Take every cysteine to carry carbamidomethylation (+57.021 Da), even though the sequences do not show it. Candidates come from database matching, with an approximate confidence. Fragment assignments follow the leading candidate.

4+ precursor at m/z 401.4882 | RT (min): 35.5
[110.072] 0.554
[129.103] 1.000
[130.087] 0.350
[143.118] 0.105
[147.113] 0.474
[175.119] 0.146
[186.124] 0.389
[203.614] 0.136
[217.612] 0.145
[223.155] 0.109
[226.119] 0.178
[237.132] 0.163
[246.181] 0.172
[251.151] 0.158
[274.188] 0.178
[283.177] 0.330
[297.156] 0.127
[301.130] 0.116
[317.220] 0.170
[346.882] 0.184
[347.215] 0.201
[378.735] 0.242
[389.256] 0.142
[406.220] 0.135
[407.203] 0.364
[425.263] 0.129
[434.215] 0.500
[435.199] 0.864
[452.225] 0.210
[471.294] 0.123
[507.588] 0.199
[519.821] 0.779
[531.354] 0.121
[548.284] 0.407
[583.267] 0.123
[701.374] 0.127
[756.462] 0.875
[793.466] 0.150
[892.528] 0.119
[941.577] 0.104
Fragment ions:
129.103 → y1-H2O
756.462 → y7
435.199 → b4-NH3
519.821 → y10^2+
110.072 → imm(H)
434.215 → b4-H2O
147.113 → y1
548.284 → b5-NH3
186.124 → GK internal
130.087 → y1-NH3
283.177 → PGK internal
378.735 → y7^2+
452.225 → b4
347.215 → y10^3+ 13C
346.882 → y10^3+
226.119 → PQ internal
246.181 → y2
317.220 → y3
251.151 → HL internal
217.612 → b4-H2O^2+
297.156 → b3-H2O
701.374 → b7-H2O
471.294 → y9^2+
531.354 → y5
223.155 → HL-CO internal
941.577 → y9
Plausible peptides:
1. QSVHLPGKPQTLAVK, secure
Chemical formula: C72H123N21O20
Intensity explained: 80%
Bonds covered: 8 of 14
Source protein: Polyhomeotic-like protein 1 (PHC1, P78364)
Measured neutral mass: 1601.924 Da
Order taken from the database: Q1-H4, G7-K8, P9-Q10, T11-L12

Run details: Organism of origin: Homo sapiens. Fragmentation | HCD.